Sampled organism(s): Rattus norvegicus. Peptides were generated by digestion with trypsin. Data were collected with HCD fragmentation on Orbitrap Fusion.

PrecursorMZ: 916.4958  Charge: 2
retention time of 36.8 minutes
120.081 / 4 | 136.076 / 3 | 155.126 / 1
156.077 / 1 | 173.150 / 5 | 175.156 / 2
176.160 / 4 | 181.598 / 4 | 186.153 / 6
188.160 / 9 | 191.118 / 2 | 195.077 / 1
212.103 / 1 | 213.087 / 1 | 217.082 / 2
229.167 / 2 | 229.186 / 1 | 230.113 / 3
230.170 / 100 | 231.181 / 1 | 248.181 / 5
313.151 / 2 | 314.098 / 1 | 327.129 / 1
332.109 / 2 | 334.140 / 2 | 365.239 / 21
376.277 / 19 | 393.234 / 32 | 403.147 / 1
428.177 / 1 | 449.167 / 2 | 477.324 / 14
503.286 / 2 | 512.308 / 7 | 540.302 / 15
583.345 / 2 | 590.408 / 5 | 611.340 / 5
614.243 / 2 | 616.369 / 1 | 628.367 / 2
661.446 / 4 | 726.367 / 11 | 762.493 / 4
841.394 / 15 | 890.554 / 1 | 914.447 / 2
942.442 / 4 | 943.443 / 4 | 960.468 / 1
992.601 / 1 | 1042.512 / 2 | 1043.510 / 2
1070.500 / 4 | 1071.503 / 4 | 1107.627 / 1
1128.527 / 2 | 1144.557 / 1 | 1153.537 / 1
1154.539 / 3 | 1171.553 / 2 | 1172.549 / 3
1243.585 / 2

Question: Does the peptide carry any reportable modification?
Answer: Yes. Modification(s): a TMT 6/10/11-plex tag on the N-terminus and a TMT 6/10/11-plex tag on K12.

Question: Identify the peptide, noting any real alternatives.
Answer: [TMT6plex]-YFADDTQTALTK[TMT6plex] (prob. 0.99)

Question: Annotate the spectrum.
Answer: [(376.277, "y1"), (477.324, "y2"), (590.408, "y3"), (661.446, "y4"), (762.493, "y5"), (890.554, "y6"), (393.234, "b1"), (540.302, "b2"), (611.340, "b3"), (726.367, "b4"), (841.394, "b5"), (942.442, "b6"), (1070.500, "b7"), (1171.553, "b8"), (1153.537, "b8-H2O"), (365.239, "a1"), (512.308, "a2"), (583.345, "a3"), (914.447, "a6"), (1042.512, "a7"), (212.103, "int(TQ-H2O)"), (217.082, "int(DT)"), (230.113, "int(TQ)"), (314.098, "int(DDT-H2O)"), (332.109, "int(DDT)"), (334.140, "int(FAD)"), (403.147, "int(ADDT)"), (449.167, "int(FADD)"), (120.081, "immonium F"), (136.076, "immonium Y"), (230.170, "tag ion"), (943.443, "b6 isotope"), (1071.503, "b7 isotope")]

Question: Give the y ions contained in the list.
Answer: y1, y2, y3, y4, y5 and y6.

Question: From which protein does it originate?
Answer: E3 UFM1-protein ligase 1 (Ufl1, B2GV24), residues 559 to 570 (other genes whose proteins hold it: 1).

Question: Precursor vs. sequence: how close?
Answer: Against the calculated m/z of 916.4957, the error is +0.1 ppm.